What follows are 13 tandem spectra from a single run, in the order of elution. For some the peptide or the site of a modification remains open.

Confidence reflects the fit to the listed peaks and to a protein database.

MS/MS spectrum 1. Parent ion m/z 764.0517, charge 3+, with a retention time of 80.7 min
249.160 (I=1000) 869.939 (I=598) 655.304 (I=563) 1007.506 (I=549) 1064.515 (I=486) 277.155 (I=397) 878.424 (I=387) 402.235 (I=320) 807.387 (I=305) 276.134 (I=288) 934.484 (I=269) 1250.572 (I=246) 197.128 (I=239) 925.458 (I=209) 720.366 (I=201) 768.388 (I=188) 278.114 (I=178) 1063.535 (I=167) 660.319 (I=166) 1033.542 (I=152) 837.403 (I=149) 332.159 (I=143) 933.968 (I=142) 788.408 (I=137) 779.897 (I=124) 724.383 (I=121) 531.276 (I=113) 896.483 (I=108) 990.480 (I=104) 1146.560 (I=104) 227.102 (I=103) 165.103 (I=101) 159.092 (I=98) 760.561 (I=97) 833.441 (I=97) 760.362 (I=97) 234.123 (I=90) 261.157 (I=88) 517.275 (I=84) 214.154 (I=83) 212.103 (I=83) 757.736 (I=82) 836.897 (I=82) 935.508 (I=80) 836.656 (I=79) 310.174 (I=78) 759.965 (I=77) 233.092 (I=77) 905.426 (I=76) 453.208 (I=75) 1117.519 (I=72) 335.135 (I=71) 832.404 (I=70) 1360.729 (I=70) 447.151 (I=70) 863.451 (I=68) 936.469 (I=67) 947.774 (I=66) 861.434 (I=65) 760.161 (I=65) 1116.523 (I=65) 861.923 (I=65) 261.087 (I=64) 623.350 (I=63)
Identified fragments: 261.157 -> y2 +NK; 655.304 -> y6; 768.388 -> y7 +I; 896.483 -> y8 +K; 1033.542 -> y9 +H; 517.275 -> y9^2; 623.350 -> y11^2 +VI; 1360.729 -> y12 +D; 724.383 -> y13^2 +S; 788.408 -> y14^2 +Q; 869.939 -> y15^2 +Y; 933.968 -> y16^2 +Q; 1007.506 -> y17^2 +F; 277.155 -> b2 +YI; 779.897 -> y14-NH3^2; 861.434 -> y15-NH3^2; 925.458 -> y16-NH3^2; 249.160 -> a2; 276.134 -> FQ internal
Proposed peptide: YIFQYQSDVIHKIPN(-17.03)EANK, probability 40%; alternatively YIFQYQSDVIHKIPNEAN(-17.03)K, probability 25%
The peaks do not settle the modification site.

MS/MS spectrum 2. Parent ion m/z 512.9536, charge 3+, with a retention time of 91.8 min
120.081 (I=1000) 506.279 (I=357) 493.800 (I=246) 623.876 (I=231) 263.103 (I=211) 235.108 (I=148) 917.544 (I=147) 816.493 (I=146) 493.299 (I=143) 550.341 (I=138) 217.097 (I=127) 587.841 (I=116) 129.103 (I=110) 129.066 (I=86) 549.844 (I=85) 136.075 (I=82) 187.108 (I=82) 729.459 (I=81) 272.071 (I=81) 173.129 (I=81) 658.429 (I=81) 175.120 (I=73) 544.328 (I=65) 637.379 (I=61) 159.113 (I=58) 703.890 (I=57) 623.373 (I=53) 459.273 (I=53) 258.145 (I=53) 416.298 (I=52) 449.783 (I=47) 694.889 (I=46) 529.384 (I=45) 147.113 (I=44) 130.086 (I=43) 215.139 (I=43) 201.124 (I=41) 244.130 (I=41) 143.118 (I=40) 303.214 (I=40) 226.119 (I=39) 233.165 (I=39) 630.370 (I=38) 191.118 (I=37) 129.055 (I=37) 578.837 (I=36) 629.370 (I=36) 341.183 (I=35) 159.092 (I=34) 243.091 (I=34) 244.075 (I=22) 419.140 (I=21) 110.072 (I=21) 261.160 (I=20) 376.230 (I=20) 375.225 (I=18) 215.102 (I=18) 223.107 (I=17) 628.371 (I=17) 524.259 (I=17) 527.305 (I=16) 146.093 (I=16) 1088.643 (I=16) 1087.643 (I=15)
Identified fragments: 147.113 -> y1 +K; 303.214 -> y2 +R; 416.298 -> y3 +L; 529.384 -> y4 +I; 658.429 -> y5 +E; 729.459 -> y6 +A; 816.493 -> y7 +S; 917.544 -> y8 +T; 459.273 -> y8^2; 1087.643 -> y10 +GL; 544.328 -> y10^2; 587.841 -> y11^2 +S; 637.379 -> y12^2 +V; 694.889 -> y13^2 +D; 263.103 -> b2 +FD; 129.103 -> y1-H2O; 130.086 -> y1-NH3; 578.837 -> y11-H2O^2; 628.371 -> y12-H2O^2; 235.108 -> a2; 159.113 -> VS-CO internal; 187.108 -> VS internal; 215.102 -> DV internal; 215.139 -> LT internal; 226.119 -> VSG-H2O internal; 244.130 -> VSG internal; 258.145 -> SGL internal; 120.081 -> immonium F; 1088.643 -> y10+i
Proposed peptide: FDVSGLTSAEILRK selected as M+1, probability 99%

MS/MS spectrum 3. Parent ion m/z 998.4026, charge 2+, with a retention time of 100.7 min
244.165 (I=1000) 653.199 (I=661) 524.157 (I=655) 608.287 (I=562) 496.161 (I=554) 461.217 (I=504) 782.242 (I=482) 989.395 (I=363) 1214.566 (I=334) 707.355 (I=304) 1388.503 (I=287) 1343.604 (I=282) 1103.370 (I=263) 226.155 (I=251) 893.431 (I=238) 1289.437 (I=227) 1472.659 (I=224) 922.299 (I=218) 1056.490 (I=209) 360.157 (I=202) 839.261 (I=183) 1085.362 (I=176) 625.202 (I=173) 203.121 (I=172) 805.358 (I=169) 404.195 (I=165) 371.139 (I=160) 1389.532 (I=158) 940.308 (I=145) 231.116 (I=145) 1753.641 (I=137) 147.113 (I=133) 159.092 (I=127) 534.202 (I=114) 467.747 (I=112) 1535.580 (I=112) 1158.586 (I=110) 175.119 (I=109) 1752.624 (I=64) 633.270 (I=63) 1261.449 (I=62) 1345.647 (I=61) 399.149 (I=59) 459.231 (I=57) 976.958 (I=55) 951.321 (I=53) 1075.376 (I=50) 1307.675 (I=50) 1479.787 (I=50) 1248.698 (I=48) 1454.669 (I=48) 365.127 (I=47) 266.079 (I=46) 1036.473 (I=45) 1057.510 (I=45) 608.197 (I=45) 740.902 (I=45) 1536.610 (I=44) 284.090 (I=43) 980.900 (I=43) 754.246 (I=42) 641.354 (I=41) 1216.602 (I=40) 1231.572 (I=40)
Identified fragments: 147.113 -> y1 +K; 244.165 -> y2 +P; 404.195 -> y3 +C(+57.02); 461.217 -> y4 +G; 608.287 -> y5 +F; 707.355 -> y6 +V; 893.431 -> y7 +W; 1056.490 -> y8 +Y; 1214.566 -> y10 +GT; 1343.604 -> y11 +E; 1472.659 -> y12 +E; 805.358 -> y13^2 +H; 524.157 -> b5; 653.199 -> b6 +E; 782.242 -> b7 +E; 839.261 -> b8 +G; 940.308 -> b9 +T; 1103.370 -> b10 +Y; 1289.437 -> b11 +W; 1388.503 -> b12 +V; 1535.580 -> b13 +F; 1752.624 -> b15 +GC(+57.02); 226.155 -> y2-H2O; 922.299 -> b9-H2O; 1085.362 -> b10-H2O; 496.161 -> a5; 625.202 -> a6; 754.246 -> a7; 1075.376 -> a10; 1261.449 -> a11; 989.395 -> prec-H2O^2; 365.127 -> FGC(+57.02) internal; 159.092 -> immonium W
Proposed peptide: C(+39.99)EGGHEEGTYWVFGC(+57.02)PK, probability 70%

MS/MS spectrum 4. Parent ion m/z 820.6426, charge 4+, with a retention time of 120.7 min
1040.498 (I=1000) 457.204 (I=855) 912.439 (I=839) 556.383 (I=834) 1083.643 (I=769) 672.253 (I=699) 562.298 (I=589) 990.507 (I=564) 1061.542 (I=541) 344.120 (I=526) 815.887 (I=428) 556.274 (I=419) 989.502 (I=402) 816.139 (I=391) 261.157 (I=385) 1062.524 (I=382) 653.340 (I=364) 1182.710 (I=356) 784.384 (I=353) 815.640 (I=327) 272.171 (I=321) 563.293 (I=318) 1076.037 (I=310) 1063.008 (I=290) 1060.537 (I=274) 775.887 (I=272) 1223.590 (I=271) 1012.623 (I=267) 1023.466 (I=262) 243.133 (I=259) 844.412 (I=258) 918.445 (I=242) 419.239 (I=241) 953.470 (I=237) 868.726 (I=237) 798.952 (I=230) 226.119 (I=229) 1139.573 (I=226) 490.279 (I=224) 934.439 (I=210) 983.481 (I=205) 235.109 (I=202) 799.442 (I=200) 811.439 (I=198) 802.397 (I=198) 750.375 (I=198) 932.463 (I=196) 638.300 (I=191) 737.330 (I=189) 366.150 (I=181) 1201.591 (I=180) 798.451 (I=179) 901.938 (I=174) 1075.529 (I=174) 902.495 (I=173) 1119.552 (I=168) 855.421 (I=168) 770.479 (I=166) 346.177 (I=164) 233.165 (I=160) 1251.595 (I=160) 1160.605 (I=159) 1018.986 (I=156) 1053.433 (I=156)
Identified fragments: 261.157 -> y2 +NK; 562.298 -> y5 +PGF; 902.495 -> y8 +INL; 775.887 -> y13^2; 844.412 -> y14^2 +H; 953.470 -> y16^2 +AF; 1018.986 -> y17^2 +M; 934.439 -> y23^3; 243.133 -> b2 +EL; 1023.466 -> b8-H2O; 1223.590 -> b10-H2O; 815.640 -> prec-H2O^4; 815.887 -> prec-NH3^4; 816.139 -> prec-NH3^4+i
Proposed peptide: ELYAHYTYLSMAFHFDRDDINLPGFNK selected as M+2, probability 90%

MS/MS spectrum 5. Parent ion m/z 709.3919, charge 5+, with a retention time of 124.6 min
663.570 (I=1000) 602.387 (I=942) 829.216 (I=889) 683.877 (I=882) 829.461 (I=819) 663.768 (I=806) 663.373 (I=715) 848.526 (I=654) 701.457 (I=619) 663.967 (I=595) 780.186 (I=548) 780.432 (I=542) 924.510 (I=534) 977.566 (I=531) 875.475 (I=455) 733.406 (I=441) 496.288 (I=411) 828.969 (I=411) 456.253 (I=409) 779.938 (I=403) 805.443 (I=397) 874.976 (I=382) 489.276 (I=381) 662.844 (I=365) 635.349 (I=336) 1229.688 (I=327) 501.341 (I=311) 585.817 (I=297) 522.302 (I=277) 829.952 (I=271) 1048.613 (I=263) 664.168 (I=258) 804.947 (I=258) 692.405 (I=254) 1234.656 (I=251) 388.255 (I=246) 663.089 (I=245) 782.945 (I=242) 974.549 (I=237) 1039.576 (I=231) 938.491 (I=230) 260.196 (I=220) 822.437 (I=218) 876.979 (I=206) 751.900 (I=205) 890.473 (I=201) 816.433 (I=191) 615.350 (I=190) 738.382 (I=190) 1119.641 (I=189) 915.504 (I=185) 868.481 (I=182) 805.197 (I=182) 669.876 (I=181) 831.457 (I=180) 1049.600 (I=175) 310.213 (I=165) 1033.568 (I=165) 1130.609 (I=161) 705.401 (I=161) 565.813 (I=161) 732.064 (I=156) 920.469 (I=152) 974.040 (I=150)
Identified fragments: 260.196 -> y2 +LK; 388.255 -> y3 +Q; 501.341 -> y4 +I; 602.387 -> y5 +T; 701.457 -> y6 +V; 848.526 -> y7 +F; 977.566 -> y8 +E; 1048.613 -> y9 +A; 1119.641 -> y10 +A; 1234.656 -> y11 +D; 831.457 -> y15^2; 874.976 -> y16^2 +S; 924.510 -> y17^2 +V; 974.040 -> y18^2 +V; 663.373 -> y30^5; 1229.688 -> b11; 615.350 -> b11^2; 1039.576 -> b19^2; 915.504 -> y17-H2O^2; 1033.568 -> y19-H2O^2; 310.213 -> PVL internal; 663.570 -> y30^5+i; 663.768 -> y30^5+2i; 663.967 -> y30^5+3i; 875.475 -> y16^2+i; 974.549 -> y18^2+i
Proposed peptide: EVPVLSTLFRSEVHVVSTPTKDAAEFVTIQLK selected as M+2, probability 99%

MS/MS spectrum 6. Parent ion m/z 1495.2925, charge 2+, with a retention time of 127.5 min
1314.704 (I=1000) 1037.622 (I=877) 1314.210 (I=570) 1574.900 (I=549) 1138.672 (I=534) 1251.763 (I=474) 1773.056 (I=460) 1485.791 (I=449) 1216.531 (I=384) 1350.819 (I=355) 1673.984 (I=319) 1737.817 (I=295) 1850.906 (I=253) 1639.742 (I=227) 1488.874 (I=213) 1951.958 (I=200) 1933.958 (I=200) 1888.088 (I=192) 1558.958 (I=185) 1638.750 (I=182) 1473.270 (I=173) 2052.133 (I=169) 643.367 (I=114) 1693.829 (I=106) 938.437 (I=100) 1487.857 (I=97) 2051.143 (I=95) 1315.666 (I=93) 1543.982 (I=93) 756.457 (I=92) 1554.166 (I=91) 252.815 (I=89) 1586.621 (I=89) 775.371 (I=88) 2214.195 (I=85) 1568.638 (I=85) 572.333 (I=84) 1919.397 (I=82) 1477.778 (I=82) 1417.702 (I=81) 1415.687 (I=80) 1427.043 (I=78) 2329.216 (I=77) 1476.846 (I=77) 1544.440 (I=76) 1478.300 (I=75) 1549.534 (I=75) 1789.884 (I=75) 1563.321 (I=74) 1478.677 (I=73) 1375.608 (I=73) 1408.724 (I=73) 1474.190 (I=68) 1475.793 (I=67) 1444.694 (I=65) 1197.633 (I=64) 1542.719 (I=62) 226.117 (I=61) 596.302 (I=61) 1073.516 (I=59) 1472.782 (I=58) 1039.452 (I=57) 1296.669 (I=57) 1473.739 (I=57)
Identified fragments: 572.333 -> y4; 643.367 -> y5 +A; 756.457 -> y6 +I; 1037.622 -> y9 +PAI; 1138.672 -> y10 +T; 1251.763 -> y11 +I; 1350.819 -> y12 +V; 1487.857 -> y13 +H; 1574.900 -> y14 +S; 1673.984 -> y15 +V; 1773.056 -> y16 +V; 1888.088 -> y17 +D; 2051.143 -> y18 +Y; 2214.195 -> y19 +Y; 1314.210 -> y23^2; 775.371 -> b7; 938.437 -> b8 +Y; 1216.531 -> b10 +YD; 1638.750 -> b14; 1737.817 -> b15 +V; 1850.906 -> b16 +I; 1951.958 -> b17 +T; 1933.958 -> b17-H2O; 2329.216 -> b21-NH3; 1485.791 -> prec-H2O^2; 1314.704 -> y23^2+i; 1639.742 -> b14+i; 2052.133 -> y18+i
Proposed peptide: VFDGNKNYYDVVSHVITPAIIAHFIR selected as M+1, probability 99%

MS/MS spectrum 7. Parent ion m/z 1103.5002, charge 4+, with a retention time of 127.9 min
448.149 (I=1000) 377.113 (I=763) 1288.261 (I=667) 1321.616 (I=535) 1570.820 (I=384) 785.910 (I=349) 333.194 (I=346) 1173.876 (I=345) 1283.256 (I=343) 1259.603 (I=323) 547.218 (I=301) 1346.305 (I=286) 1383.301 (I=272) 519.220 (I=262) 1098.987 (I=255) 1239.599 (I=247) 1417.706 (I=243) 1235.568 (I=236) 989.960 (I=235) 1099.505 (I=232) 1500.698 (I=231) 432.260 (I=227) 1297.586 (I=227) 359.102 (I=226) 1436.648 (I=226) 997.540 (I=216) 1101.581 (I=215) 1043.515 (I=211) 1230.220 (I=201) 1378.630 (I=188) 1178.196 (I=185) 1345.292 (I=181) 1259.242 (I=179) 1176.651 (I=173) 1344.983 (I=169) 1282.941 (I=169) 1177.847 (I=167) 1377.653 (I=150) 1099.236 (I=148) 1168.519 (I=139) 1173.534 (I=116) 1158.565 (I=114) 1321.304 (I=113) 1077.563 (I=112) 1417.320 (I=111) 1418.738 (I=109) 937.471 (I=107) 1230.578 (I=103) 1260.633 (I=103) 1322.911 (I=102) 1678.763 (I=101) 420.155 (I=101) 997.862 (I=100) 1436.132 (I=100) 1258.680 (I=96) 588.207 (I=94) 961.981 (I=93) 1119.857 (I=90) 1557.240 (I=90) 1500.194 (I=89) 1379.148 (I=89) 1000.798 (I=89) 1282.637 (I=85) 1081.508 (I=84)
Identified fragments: 333.194 -> y2 +WK; 432.260 -> y3 +V; 1101.581 -> y9; 1570.820 -> y14; 785.910 -> y14^2; 961.981 -> y17^2 +TNH; 1043.515 -> y18^2 +Y; 1239.599 -> y21^2 +YND; 1378.630 -> y23^2 +YD; 1436.132 -> y24^2 +D; 1500.194 -> y25^2 +K; 1173.534 -> y29^3; 1235.568 -> y30^3 +W; 1259.242 -> y31^3 +A; 1288.261 -> y32^3 +S; 1383.301 -> y35^3 +DAV; 377.113 -> b3 +C(+57.02)TD; 448.149 -> b4 +A; 547.218 -> b5 +V; 1230.578 -> y21-H2O^2; 359.102 -> b3-H2O; 420.155 -> a4; 519.220 -> a5; 1173.876 -> y29^3+i; 1500.698 -> y25^2+i
Proposed peptide: C(+57.02)TDAVSAWYNEIKDYDYNDYTNHPGAMIGHFTQVVWK selected as M+2, probability 65%; alternatively C(+57.02)TDAVSAWYN(+0.98)EIKDYDYNDYTNHPGAMIGHFTQVVWK selected as M+1, probability 20%
A deamidated peptide is hard to tell from a heavier isotope of the unmodified one.

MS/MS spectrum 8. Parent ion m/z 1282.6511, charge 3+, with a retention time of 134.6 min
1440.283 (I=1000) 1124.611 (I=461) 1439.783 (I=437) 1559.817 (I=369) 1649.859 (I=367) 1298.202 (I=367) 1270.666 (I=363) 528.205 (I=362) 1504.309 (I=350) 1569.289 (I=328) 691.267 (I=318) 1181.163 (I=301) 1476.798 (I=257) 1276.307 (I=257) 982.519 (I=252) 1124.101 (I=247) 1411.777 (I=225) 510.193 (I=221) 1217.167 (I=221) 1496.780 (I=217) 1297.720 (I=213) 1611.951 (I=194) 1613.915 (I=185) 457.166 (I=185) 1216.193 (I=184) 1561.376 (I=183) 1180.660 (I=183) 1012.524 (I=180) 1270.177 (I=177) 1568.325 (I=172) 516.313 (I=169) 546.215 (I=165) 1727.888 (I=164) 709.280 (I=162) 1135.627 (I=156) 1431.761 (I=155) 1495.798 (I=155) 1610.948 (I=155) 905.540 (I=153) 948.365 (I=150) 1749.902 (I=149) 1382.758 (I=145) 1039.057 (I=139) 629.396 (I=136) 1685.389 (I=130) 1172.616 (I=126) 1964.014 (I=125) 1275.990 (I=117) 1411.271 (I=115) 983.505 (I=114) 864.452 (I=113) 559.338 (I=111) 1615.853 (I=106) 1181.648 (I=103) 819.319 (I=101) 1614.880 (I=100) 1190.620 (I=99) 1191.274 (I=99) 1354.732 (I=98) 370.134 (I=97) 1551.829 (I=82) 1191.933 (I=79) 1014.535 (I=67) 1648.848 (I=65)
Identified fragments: 516.313 -> y4; 629.396 -> y5 +L; 905.540 -> y7 +YL; 1135.627 -> y9 +TE; 1476.798 -> y13; 1727.888 -> y15 +NH; 864.452 -> y15^2; 1964.014 -> y17 +HV; 982.519 -> y17^2; 1039.057 -> y18^2 +I; 1124.101 -> y20^2 +GL; 1180.660 -> y21^2 +L; 1216.193 -> y22^2 +A; 1297.720 -> y23^2 +Y; 1382.758 -> y25^2 +GL; 1411.271 -> y26^2 +G; 1439.783 -> y27^2 +G; 1504.309 -> y28^2 +E; 1568.325 -> y29^2 +Q; 1649.859 -> y30^2 +Y; 1685.389 -> y31^2 +A; 546.215 -> b7; 709.280 -> b8 +Y; 1495.798 -> y28-NH3^2; 1559.817 -> y29-NH3^2; 370.134 -> b5-H2O; 457.166 -> b6-H2O; 528.205 -> b7-H2O; 691.267 -> b8-H2O; 819.319 -> b9-H2O; 948.365 -> b10-H2O; 1275.990 -> prec-H2O^3; 1276.307 -> prec-NH3^3; 1124.611 -> y20^2+i; 1181.163 -> y21^2+i; 1411.777 -> y26^2+i; 1440.283 -> y27^2+i
Proposed peptide: DGTGGSAYQEGGGLYALGLIHVNHGGNITEYLLQQLK selected as M+2, probability 99%

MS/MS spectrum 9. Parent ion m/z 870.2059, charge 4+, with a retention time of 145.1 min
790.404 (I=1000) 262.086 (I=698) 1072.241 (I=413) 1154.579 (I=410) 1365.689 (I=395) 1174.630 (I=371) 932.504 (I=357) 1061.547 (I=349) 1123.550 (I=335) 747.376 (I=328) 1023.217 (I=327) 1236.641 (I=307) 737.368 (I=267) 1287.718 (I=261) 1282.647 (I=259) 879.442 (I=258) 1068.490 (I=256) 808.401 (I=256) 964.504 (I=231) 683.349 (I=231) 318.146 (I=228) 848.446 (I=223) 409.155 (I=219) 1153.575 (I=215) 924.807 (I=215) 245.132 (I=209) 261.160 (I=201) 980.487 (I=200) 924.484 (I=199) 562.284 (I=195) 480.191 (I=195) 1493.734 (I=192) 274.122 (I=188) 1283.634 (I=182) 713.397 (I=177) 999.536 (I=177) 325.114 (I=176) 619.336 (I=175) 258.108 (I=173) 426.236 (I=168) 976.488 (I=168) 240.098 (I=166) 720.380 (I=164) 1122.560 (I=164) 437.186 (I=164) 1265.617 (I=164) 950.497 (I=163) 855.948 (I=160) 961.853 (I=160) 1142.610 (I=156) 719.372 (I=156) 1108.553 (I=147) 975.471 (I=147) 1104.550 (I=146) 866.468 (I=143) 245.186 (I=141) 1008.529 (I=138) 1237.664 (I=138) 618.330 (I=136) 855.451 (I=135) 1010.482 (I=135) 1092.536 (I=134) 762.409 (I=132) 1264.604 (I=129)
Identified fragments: 932.504 -> y9; 1061.547 -> y10 +E; 1174.630 -> y11 +I; 1287.718 -> y12 +L; 999.536 -> y27^3; 1023.217 -> y28^3 +A; 1072.241 -> y29^3 +F; 262.086 -> b2 +TC(+57.02); 409.155 -> b3 +F; 480.191 -> b4 +A; 1092.536 -> b10
Proposed peptide: TC(+57.02)FALLLDGTRLDDFAELHLIEGLTDNATIK selected as M+2, probability 90%

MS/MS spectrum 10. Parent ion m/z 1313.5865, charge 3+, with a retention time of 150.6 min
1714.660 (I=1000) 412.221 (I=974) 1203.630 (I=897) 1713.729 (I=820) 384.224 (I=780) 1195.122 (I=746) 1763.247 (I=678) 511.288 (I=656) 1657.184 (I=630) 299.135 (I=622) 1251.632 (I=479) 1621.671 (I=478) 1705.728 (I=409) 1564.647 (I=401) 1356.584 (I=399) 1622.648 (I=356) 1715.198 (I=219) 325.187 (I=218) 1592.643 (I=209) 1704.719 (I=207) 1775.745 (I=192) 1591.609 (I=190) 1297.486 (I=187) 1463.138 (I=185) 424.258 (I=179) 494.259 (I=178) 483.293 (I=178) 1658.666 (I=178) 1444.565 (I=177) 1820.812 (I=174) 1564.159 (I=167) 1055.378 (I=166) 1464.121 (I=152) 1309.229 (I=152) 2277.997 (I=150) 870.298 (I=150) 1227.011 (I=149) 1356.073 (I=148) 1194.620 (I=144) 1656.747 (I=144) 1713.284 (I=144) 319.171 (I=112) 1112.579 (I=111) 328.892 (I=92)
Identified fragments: 319.171 -> y3 +GSR; 870.298 -> y7; 1055.378 -> y9 +GQ; 1297.486 -> y11 +NQ; 1444.565 -> y12 +F; 1591.609 -> y13 +F; 1704.719 -> y14 +L; 1775.745 -> y15 +A; 299.135 -> b3 +SPN; 412.221 -> b4 +I; 511.288 -> b5 +V; 494.259 -> b5-NH3; 384.224 -> a4; 483.293 -> a5; 325.187 -> PNI internal; 424.258 -> PNIV internal; 1705.728 -> y14+i
Proposed peptide: SPNIVLADSDVDFAVDMSHFALFFNQGQC(+57.02)C(+57.02)C(+57.02)AGSR selected as M+3, probability 80%; alternatively SPNIVLADSDVDFAVDMSHFALFFN(+0.98)QGQC(+57.02)C(+57.02)C(+57.02)AGSR selected as M+2, probability 5%
A deamidated peptide is hard to tell from a heavier isotope of the unmodified one.

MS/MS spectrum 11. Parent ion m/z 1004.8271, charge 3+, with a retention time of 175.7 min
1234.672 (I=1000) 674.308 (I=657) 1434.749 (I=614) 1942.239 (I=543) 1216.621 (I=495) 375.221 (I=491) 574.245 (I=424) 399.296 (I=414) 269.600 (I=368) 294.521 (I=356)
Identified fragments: 375.221 -> y3 +EVK; 1234.672 -> y11; 1434.749 -> y13 +EA
Proposed peptide: GGQDLGDTSLFGQAMVEAGETFLQLAEVK selected as M+1, probability 60%

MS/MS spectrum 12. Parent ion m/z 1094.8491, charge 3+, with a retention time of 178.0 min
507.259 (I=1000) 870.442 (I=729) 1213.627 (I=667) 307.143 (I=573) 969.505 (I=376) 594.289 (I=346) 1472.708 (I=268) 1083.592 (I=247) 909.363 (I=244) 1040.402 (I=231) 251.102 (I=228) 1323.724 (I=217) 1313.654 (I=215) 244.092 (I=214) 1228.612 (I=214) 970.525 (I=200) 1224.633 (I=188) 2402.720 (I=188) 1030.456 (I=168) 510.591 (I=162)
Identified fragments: 307.143 -> y2 +C(+57.02)K; 507.259 -> y4 +SL; 594.289 -> y5 +S; 870.442 -> y7 +YL; 969.505 -> y8 +V; 1213.627 -> y10 +MI; 909.363 -> b8; 1040.402 -> b9 +M; 244.092 -> QD internal
Proposed peptide: MTAEEFEAMLNSNMQDLLMIVYLSSLC(+57.02)K selected as M+1, probability 85%

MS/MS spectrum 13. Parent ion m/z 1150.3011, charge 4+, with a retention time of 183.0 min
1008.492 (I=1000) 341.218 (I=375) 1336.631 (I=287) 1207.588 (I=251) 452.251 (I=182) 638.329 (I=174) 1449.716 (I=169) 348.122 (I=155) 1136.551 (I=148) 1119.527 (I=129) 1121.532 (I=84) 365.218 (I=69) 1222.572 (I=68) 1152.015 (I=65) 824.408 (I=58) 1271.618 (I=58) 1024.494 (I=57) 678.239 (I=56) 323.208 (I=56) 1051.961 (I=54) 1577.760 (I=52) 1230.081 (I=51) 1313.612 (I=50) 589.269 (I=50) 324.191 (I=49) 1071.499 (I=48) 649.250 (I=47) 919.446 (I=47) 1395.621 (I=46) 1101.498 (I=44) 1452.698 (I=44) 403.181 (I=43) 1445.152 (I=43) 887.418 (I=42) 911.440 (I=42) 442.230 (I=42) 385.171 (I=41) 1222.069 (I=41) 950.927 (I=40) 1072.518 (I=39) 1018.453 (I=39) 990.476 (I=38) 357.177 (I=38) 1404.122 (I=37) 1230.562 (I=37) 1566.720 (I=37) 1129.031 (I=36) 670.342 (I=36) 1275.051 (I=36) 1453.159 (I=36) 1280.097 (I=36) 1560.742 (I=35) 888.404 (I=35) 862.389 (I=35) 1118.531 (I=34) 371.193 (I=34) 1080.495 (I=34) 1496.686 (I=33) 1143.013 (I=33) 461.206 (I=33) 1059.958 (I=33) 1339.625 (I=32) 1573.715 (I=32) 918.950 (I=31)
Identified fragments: 365.218 -> y3 +FAK; 452.251 -> y4 +S; 638.329 -> y5 +W; 824.408 -> y6 +W; 911.440 -> y7 +S; 1008.492 -> y8 +P; 1136.551 -> y9 +Q; 1207.588 -> y10 +A; 1336.631 -> y11 +E; 1449.716 -> y12 +I; 1577.760 -> y13 +Q; 341.218 -> b3 +QLV; 887.418 -> b8; 1018.453 -> b9 +M; 918.950 -> b16^2; 1071.499 -> b19^2 +SSM; 1222.069 -> b22^2 +VSD; 1453.159 -> b26^2; 1573.715 -> b28^2 +LQ; 990.476 -> y8-H2O; 1118.531 -> y9-H2O; 1119.527 -> y9-NH3; 1560.742 -> y13-NH3; 323.208 -> b3-H2O; 324.191 -> b3-NH3; 1313.612 -> b24-NH3^2; 357.177 -> DLQ internal; 371.193 -> QIE internal; 403.181 -> SDVT internal; 442.230 -> QIEA internal; 678.239 -> PTMC(+57.02)GM internal; 919.446 -> b16^2+i; 1222.572 -> b22^2+i
Proposed peptide: QLVPTMC(+57.02)GMPLNMHLISSMVSDVTM(+15.99)DLQIEAQPSWWSFAK selected as M+3, probability 70%; alternatively QLVPTMC(+57.02)GMPLNMHLISSM(+15.99)VSDVTMDLQIEAQPSWWSFAK selected as M+3, probability 20%
The peaks do not settle the modification site.

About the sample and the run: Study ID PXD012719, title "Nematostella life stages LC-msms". The material is from Nematostella vectensis. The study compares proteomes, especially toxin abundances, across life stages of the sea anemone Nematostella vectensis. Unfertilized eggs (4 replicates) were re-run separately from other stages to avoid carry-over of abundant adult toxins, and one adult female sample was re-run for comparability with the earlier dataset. The protease used was trypsin. For these measurements the instrument was Q Exactive and fragmentation was done by HCD.